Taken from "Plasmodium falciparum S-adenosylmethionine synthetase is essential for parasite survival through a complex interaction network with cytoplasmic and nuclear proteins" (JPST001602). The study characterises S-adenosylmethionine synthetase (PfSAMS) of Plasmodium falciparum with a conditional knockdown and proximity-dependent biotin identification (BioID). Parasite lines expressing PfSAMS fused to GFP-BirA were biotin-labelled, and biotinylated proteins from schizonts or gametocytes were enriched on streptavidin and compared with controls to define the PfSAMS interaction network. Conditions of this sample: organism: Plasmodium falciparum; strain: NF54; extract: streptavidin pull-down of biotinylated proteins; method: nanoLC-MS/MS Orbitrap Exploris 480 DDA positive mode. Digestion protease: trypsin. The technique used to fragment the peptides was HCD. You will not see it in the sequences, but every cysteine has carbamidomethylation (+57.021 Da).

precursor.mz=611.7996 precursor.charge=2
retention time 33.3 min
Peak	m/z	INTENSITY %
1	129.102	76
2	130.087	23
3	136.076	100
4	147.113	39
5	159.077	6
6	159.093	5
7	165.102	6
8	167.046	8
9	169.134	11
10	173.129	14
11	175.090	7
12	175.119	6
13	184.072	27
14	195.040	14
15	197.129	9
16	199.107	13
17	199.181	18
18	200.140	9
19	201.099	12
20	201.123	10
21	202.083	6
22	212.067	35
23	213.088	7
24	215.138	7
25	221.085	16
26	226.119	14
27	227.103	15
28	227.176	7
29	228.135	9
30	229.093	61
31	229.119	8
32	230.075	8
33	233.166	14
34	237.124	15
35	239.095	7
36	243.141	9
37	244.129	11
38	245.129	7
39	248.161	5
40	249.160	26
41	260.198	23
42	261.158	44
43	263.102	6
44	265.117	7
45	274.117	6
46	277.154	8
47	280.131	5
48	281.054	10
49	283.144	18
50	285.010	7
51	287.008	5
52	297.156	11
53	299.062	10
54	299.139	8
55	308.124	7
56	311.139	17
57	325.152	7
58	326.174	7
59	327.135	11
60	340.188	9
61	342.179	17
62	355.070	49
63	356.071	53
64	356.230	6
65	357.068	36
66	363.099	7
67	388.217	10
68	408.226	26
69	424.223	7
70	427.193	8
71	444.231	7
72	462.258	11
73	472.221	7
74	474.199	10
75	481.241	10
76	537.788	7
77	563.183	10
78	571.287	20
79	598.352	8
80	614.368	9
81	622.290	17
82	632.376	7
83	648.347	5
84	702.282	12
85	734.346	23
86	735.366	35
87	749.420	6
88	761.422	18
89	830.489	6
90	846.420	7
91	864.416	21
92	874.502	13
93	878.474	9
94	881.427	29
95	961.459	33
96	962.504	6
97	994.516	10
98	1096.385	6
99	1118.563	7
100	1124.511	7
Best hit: NNLFYYFNK, near certain
PTMs: none | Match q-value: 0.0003 | Observed mass: 1221.585 Da
What each peak is:
y1-H2O: 129.102
y1-NH3: 130.087
Y immonium: 136.076
y1: 147.113
a2: 201.099
b2-NH3: 212.067
b2: 229.093
y2-NH3: 244.129
y2: 261.158
b3-NH3: 325.152
b3: 342.179
y3: 408.226
internal LFY: 424.223
b4-NH3: 472.221
y4: 571.287
y5: 734.346
y6: 881.427
y7: 994.516